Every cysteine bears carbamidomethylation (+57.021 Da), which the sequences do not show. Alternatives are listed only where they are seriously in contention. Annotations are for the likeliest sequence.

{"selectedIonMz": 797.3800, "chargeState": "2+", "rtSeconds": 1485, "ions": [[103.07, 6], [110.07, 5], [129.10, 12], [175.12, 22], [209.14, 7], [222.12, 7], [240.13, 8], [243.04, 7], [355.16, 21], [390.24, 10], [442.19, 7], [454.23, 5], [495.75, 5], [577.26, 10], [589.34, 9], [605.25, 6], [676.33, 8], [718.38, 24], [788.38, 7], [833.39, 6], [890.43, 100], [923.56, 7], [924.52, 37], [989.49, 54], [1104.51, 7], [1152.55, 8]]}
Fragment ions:
* 175.12 = y1
* 390.24 = y3
* 989.49 = y8
* 1152.55 = y9
* 442.19 = b4
* 605.25 = b5
* 577.26 = a5
* 788.38 = prec-18(2+)
Likeliest peptide: QTDPYQEDNLKSR (90%)
Elemental formula: C66H104N20O26; Mass error: +1.5 ppm; Explained intensity: 30%; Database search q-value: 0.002; Precursor neutral mass: 1592.745 Da

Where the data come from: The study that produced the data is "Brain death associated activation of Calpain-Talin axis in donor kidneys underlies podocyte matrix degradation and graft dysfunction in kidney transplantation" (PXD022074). organism=Homo sapiens. Conditions of this sample: run type: fraction series; material: kidney cortex biopsy, pooled; fraction: gel slice 15. Enzyme: trypsin. Recorded on Q Exactive HF.